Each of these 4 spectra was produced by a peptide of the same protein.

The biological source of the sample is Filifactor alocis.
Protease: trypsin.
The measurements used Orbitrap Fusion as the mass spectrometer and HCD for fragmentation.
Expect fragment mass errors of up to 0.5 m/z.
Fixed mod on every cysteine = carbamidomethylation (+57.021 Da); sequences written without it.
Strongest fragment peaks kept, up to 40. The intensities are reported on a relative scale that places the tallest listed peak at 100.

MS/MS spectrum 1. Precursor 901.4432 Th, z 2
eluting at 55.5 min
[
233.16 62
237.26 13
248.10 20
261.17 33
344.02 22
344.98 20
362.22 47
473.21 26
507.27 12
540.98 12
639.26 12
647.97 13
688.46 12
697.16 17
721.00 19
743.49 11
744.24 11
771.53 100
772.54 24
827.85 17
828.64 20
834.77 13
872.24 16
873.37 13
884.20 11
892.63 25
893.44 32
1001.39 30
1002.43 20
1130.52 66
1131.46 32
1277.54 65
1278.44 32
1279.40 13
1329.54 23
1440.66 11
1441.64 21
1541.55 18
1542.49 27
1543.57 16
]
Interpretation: FLTYFEEENRPQTK (99%)
Assigned peaks:
233.16	a2
248.10	y2
261.17	b2
344.02	b3-18
362.22	b3
473.21	y4
507.27	b4-18
639.26	y10^2+
721.00	y11^2+
743.49	y6
771.53	y12^2+
827.85	y13^2+
892.63	parent-18^2+
1001.39	y8
1002.43	y8 13C
1130.52	y9
1131.46	y9 13C
1277.54	y10
1278.44	y10 13C
1329.54	b10
1440.66	y11
1541.55	y12

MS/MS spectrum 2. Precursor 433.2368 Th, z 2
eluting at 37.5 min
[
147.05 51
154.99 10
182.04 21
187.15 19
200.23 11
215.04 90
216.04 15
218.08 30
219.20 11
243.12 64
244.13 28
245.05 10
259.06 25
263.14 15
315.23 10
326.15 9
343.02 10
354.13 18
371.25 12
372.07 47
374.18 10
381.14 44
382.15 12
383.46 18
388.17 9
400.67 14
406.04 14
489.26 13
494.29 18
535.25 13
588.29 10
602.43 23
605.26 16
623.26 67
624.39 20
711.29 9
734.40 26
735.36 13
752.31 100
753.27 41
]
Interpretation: IEELYAK (99%)
Assigned peaks:
147.05	y1
215.04	a2
218.08	y2
243.12	b2
354.13	b3-18
372.07	b3
381.14	y3
382.15	y3 13C
494.29	y4
605.26	y5-18
623.26	y5
624.39	y5 13C
752.31	y6
753.27	y6 13C

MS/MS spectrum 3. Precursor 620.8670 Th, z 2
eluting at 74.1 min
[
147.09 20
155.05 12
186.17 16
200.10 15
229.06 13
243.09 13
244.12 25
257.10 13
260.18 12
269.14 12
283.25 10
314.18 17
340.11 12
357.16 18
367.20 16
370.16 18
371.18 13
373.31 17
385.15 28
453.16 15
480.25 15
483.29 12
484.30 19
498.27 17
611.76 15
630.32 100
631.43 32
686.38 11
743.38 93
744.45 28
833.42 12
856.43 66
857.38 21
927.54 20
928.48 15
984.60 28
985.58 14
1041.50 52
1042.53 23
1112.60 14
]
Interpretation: GAAGGALLGAELLK (99%)
Assigned peaks:
147.09	y1
200.10	b3
229.06	a4
257.10	b4
260.18	y2
314.18	b5
357.16	a6
367.20	b6-18
373.31	y3
385.15	b6
480.25	b7-18
484.30	y4-18
498.27	b7
611.76	parent-18^2+
630.32	y6
631.43	y6 13C
743.38	y7
744.45	y7 13C
856.43	y8
857.38	y8 13C
927.54	y9
984.60	y10
985.58	y10 13C
1041.50	y11
1042.53	y11 13C
1112.60	y12

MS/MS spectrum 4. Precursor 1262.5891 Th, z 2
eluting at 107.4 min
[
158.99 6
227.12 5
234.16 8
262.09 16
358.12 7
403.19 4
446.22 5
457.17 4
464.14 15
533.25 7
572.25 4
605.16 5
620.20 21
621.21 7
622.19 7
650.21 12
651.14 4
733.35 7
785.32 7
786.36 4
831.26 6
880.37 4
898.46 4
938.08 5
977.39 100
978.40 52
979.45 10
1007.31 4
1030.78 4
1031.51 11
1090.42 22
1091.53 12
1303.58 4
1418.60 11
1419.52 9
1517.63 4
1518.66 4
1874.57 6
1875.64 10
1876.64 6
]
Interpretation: NFSDWPEMVDNVIPFISGEEAK (99%)
Assigned peaks:
158.99	immonium W
234.16	a2
262.09	b2
446.22	b4-18
464.14	b4
533.25	y5
620.20	y6
621.21	y6 13C
622.19	a5
650.21	b5
651.14	b5 13C
733.35	y7
880.37	y8
938.08	y17^2+
977.39	y9
978.40	y9 13C
1007.31	b8
1090.42	y10
1091.53	y10 13C
1303.58	y12
1418.60	y13
1419.52	y13 13C
1517.63	y14
1518.66	y14 13C

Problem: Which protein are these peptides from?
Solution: Aspartate-semialdehyde dehydrogenase (asd, D6GSA1).

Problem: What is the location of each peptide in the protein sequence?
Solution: IEELYAK (98-104), NFSDWPEMVDNVIPFISGEEAK (191-212), FLTYFEEENRPQTK (290-303), GAAGGALLGAELLK (339-352).

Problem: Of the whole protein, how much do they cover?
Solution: 16% of the protein: 57 of 358 residues.